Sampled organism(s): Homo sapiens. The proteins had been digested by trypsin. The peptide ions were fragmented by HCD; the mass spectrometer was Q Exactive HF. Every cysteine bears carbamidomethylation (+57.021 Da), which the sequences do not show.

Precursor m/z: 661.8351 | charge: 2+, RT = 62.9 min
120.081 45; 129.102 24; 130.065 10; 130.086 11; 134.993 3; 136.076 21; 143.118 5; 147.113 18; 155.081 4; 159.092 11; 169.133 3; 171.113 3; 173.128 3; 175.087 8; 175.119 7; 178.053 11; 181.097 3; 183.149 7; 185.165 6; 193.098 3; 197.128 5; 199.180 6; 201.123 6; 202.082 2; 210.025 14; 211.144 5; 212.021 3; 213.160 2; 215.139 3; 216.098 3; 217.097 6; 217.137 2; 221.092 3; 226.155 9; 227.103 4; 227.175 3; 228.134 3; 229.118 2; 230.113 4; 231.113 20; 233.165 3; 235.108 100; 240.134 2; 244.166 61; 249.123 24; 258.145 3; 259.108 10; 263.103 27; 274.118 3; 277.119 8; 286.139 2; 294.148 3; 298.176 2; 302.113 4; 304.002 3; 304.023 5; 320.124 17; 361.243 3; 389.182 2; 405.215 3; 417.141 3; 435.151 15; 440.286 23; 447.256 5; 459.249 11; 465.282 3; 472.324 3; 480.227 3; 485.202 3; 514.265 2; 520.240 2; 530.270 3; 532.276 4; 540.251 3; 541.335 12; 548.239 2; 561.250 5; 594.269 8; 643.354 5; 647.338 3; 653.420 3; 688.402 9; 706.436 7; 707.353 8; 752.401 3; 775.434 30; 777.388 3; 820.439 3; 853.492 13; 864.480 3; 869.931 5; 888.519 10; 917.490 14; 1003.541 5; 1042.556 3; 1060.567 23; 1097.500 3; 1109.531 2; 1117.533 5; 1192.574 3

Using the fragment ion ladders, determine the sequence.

Given a precursor m/z of 661.8351 and a charge of 2+, the neutral mass equals 1321.656 Da.

The y series goes from the C-terminus, and its starting value is water plus a proton (19.018):
y1 147.113: +128.095 = K
y2 244.166: +97.053 = P
y4 440.286: +196.120 = possibly P + V
y5 541.335: +101.049 = T
y6 688.402: +147.067 = F
y7 775.434: +87.032 = S
y8 888.519: +113.085 = L/I
y9 1003.541: +115.022 = D
y10 1060.567: +57.026 = G
What remains between the final y ion and the whole peptide (MH+)? 262.10 = possibly D + F, or M + M

Reading the b ions from the N-terminus, with a proton (1.007) as the start:
b2 263.103: +262.096 = possibly D + F, or M + M
b3 320.124: +57.021 = G
b4 435.151: +115.027 = D
b5 548.239: +113.088 = L/I

That gives {262.096}GDLSFT{196.120}PK; these steps do not settle the rest. Read L as L or I.

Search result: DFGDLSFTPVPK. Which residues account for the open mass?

The gap of 262.096 is DF, calculated 262.095.
The gap of 196.120 is PV, calculated 196.121.
The whole peptide comes to 1321.655 Da, against 1321.656 measured.

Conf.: very high
Peak assignments: 120.081 [imm. F] | 129.102 [y_1-H2O] | 130.086 [y_1-NH3] | 147.113 [y_1] | 169.133 [int(PV-CO)] | 173.128 [int(LS-CO)] | 197.128 [int(PV)] | 201.123 [int(LS)] | 226.155 [y_2-H2O] | 229.118 [int(DL)] | 231.113 [int(FT-H2O)] | 235.108 [a_2] | 244.166 [y_2] | 249.123 [int(FT)] | 263.103 [b_2] | 286.139 [int(GDL)] | 298.176 [int(TPV)] | 302.113 [b_3-H2O] | 320.124 [b_3] | 417.141 [b_4-H2O] | 435.151 [b_4] | 440.286 [y_4] | 520.240 [a_5] | 541.335 [y_5] | 548.239 [b_5] | 688.402 [y_6] | 775.434 [y_7] | 888.519 [y_8] | 1003.541 [y_9] | 1042.556 [y_10-H2O] | 1060.567 [y_10]